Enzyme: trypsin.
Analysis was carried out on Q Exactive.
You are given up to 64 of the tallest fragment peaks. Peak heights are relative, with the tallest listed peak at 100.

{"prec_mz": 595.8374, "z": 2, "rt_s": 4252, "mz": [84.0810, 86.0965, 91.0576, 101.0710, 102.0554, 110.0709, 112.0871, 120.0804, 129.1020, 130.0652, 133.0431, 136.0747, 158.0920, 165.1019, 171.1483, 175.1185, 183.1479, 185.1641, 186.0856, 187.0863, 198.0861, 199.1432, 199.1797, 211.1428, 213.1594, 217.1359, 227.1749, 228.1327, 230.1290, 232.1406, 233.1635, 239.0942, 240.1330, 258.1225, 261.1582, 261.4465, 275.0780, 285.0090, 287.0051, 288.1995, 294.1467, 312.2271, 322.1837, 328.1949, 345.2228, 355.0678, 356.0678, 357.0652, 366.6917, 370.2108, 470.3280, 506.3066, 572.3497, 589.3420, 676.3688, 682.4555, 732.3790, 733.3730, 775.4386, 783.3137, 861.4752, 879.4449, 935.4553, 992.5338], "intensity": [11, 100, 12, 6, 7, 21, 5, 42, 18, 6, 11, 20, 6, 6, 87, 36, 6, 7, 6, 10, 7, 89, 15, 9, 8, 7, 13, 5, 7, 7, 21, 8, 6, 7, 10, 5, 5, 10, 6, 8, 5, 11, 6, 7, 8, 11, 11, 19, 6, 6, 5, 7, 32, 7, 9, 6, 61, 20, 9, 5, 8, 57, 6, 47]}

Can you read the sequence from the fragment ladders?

The 2+ precursor ion, m/z 595.8374, has neutral mass 1189.660 Da.

Starting from water plus a proton (19.018), the y series reads from the C-terminus:
y1 175.1185: +156.1007 = R
y2 288.1995: +113.0810 = L/I
y3 345.2228: +57.0233 = G
y? 572.3497: +227.1269 = possibly A + R, or L/I + N, or Q + V (order not shown)
y? 732.3790: +160.0293 = C(+57.02)
y? 879.4449: +147.0659 = F
y? 992.5338: +113.0889 = L/I
Final y -> MH+: 198.13 = maybe V + V

b series read N-terminus first; origin at a proton (1.007):
b2 199.1432: +198.1359 = maybe V + V
b3 312.2271: +113.0839 = L/I
b? 733.3730: +421.1459 = a gap of unknown composition

Given the precursor mass, the b ion at 733.3730 and the y ion at 572.3497 break bonds that are 114.05 apart: maybe N, or G + G
Given the precursor mass, the b ion at 733.3730 and the y ion at 345.2228 break bonds that are 113.08 apart: L/I

Result: [198.1359]LFC(cam)[114.05]LGLR, incomplete where a mass is shown. L stands for leucine or isoleucine, which have the same mass.

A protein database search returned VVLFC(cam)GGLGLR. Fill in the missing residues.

198.1359 Da is VV, whose residues add up to 198.137.
114.05 Da is GG, whose residues add up to 114.043.
Peptide mass: 1189.664 Da (calculated).

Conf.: almost certain, 99%
Peak labels: 175.1185 y1, 288.1995 y2, 345.2228 y3, 572.3497 y6, 732.3790 y7, 366.6917 y7^2, 879.4449 y8, 992.5338 y9, 199.1432 b2, 312.2271 b3, 733.3730 b7, 158.0920 y1-NH3, 328.1949 y3-NH3, 171.1483 a2, 185.1641 int. VL-CO, 213.1594 int. VL, 228.1327 int. GGL, 233.1635 int. LF-CO, 261.1582 int. LF, 275.0780 int. C(cam)GG, 86.0965 imm. L/I, 112.0871 imm. R-NH3, 120.0804 imm. F, 133.0431 imm. C(cam)